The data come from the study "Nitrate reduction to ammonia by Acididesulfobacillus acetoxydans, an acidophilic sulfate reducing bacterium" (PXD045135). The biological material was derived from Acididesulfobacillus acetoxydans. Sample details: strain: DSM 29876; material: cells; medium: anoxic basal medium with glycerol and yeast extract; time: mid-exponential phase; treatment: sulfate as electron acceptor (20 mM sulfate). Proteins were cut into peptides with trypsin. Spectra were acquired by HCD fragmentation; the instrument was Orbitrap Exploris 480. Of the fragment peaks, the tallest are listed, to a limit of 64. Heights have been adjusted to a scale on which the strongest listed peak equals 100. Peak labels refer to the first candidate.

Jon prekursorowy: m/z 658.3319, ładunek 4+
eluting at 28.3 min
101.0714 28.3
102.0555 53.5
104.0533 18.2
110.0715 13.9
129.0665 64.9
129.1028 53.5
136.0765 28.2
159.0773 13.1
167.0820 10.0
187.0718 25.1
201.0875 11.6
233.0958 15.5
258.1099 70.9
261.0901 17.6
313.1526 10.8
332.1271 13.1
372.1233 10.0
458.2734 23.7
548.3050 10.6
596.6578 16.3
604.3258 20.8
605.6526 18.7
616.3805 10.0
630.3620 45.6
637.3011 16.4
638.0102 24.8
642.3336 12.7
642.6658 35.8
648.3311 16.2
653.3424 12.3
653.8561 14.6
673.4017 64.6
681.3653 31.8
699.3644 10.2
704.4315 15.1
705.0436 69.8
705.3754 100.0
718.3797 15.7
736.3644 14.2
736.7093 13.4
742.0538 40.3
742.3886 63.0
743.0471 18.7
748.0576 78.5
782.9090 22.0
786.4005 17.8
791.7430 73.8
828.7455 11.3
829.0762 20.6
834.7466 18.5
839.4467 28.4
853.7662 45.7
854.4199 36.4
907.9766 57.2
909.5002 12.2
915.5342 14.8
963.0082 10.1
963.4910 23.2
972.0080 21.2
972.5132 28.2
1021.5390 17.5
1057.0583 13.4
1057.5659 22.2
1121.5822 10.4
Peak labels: y5 616.38; y6 +G 673.40; y8 +NK 915.53; y8++ 458.27; y10++ +YE 604.33; y11++ +V 653.86; y12++ +E 718.38; y13++ +E 782.91; y14++ +L 839.45; y15++ +H 907.98; y15+++ 605.65; y16++ +Q 972.01; y17++ +V 1021.54; y17+++ 681.37; y18++ +A 1057.06; y18+++ 705.04; y19++ +E 1121.58; y19+++ 748.06; y20+++ +M 791.74; y21+++ +E 834.75; y22+++ +G 853.77; b2 +AG 129.07; b3 +E 258.11; b22+++ 828.75; y1-H2O 129.10; y16-H2O++ 963.01; y16-NH3++ 963.49; a2 101.07; int GE-CO 159.08; int GE 187.07; int EA 201.09; int EM-CO 233.10; int EM 261.09; int MEA 332.13; immonium E 102.06; immonium M 104.05; immonium H 110.07; immonium Y 136.08; y18+++ iso1 705.38; b22+++ iso1 829.08; y16++ iso1 972.51; y18++ iso1 1057.57
ID: AGEMEAVQHLEEVYENKGEIRAK (secure, 99%)
Share of listed intensity explained: 74%
Protein: 4-hydroxy-3-methylbut-2-enyl diphosphate reductase (ispH, A0A8S0WGN4)
Measured neutral mass: 2629.298 Da
Residues whose order the peaks leave open: Y14-E15, N16-K17, E19-A22